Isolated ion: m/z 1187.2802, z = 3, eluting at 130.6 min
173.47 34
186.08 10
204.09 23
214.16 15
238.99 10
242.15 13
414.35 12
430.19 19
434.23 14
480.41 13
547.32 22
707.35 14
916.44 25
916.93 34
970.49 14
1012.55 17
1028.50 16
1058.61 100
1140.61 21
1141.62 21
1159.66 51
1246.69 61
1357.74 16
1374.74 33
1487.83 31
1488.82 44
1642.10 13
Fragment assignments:
y4: 434.23
y5: 547.32
y10: 1058.61
y11: 1159.66
y12: 1246.69
y13: 1374.74
y14: 1487.83
b2: 242.15
b10: 1012.55
b11: 1140.61
y13-NH3: 1357.74
a2: 214.16
VSEN internal: 430.19
b11 isotope: 1141.62
Peptide: QIPFPSGTALQADSMVSENVIQSTPVTTILSEAK
Certainty: 90%
Mods: none; Calculated mass: 3558.8127 Da; Explained intensity: 62%; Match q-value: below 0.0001; Stretches of unproven order: Q1-I2, P3-L10, A12-V20, P25-I29, S31-K34

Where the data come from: Sampled organism(s): Sus scrofa. Sample conditions: material: vocal fold; treatment: decellularized. Digested with trypsin. MS instrument: Orbitrap Fusion.